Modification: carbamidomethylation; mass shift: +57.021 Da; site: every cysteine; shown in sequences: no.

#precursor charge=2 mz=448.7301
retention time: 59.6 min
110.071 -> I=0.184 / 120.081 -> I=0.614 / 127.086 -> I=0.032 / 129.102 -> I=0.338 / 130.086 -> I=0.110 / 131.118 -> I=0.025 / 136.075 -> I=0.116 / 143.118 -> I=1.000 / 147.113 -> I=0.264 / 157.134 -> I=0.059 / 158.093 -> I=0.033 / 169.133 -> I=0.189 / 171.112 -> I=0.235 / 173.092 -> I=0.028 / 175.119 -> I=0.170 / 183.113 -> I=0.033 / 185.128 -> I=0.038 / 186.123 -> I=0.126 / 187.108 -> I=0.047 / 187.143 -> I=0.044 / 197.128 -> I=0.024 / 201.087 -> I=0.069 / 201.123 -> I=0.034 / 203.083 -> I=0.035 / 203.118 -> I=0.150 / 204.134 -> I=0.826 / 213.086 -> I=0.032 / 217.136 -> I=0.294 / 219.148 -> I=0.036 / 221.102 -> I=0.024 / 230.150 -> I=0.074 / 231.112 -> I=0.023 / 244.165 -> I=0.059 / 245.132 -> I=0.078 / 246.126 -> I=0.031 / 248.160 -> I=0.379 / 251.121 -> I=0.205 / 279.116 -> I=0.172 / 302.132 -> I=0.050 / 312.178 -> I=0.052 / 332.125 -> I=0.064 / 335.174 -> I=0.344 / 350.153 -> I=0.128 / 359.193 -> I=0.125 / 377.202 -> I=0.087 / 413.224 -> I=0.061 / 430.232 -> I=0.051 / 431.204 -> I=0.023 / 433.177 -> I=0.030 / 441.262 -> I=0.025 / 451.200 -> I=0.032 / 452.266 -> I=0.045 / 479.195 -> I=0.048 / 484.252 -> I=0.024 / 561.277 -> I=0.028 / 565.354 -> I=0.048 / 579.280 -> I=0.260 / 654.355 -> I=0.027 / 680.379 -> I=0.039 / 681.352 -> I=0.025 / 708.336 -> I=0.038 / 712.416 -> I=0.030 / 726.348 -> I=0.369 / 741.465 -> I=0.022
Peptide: AVFMAETK
Conf.: 99%
Modified residues: none
Calculated monoisotopic mass: 895.4473 Da
Explained intensity: 57%
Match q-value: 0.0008
Organism: Mus musculus
Explained peaks: imm F (120.08), y1-H2O (129.10), y1-NH3 (130.09), a2 (143.12), y1 (147.11), b2 (171.11), int AE-CO (173.09), int AE (201.09), int MA (203.08), y2-H2O (230.15), y2 (248.16), int FM-CO (251.12), int FM (279.12), int AET (302.13), int MAE (332.13), int FMA (350.15), y3-H2O (359.19), y3 (377.20), y4-H2O (430.23), int MAET (433.18), int FMAE (479.20), y5 (579.28), y6-H2O (708.34), y6 (726.35)

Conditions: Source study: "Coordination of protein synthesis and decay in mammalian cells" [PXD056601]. Species of origin: Mus musculus. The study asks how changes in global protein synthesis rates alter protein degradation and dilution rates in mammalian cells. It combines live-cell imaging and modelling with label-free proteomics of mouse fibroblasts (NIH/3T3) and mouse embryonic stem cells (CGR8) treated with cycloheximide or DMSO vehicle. Cleaved with trypsin. The mass spectrometer used was Orbitrap Exploris 480, with HCD as the fragmentation method.